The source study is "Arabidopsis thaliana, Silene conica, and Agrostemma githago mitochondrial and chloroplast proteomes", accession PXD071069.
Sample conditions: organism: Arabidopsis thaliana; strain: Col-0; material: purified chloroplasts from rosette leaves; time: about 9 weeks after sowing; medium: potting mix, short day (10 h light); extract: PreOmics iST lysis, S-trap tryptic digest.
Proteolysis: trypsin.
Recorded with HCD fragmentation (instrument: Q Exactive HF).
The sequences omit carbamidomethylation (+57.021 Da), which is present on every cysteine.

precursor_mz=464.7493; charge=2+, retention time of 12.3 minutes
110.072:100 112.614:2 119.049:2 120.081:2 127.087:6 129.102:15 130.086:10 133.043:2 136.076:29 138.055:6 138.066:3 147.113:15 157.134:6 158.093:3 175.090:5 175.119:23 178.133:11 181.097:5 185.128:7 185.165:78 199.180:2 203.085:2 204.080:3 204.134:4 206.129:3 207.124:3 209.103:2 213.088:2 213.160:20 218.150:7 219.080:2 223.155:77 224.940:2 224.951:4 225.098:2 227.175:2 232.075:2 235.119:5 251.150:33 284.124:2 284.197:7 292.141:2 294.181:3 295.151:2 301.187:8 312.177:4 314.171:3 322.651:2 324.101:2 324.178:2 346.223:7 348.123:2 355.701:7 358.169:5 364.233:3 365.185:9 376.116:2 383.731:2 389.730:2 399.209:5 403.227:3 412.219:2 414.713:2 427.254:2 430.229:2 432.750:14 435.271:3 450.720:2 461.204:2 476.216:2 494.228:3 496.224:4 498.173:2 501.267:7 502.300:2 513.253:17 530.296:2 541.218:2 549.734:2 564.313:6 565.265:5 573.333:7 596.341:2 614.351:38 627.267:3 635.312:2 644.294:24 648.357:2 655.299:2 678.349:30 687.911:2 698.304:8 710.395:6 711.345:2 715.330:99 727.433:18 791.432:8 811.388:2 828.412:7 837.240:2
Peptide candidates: {"HILAEM[Oxidation]AK": "99%"}
Mods: oxidation on M6; Chemical formula: C40H69N11O12S; Precursor error: -0.8 ppm; Explained intensity: 46%; Bonds covered: 7 of 7; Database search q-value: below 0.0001; Measured neutral mass: 927.484 Da; Residues whose order the peaks leave open: none
Fragment annotation:
ion	m/z
y1 +K	147.113
y2 +A	218.150
y3 +M[Oxidation]	365.185
y4 +E	494.228
y5 +A	565.265
y6 +L	678.349
y7 +I	791.432
b2 +HI	251.150
b3 +L	364.233
b4 +A	435.271
b5 +E	564.313
b6 +M[Oxidation]	711.345
y1-H2O	129.102
y1-NH3	130.086
y3-CH4SO	301.187
y4-CH4SO	430.229
y4-H2O	476.216
y5-CH4SO	501.267
y6-CH4SO	614.351
y7-CH4SO	727.433
b3-H2O	346.223
a2	223.155
precursor-CH4SO(2+)	432.750
int(LAE)	314.171
int(AEM[Oxidation])	348.123
int(ILAE)	427.254
int(LAEM[Oxidation])	461.204
Imm-H	110.072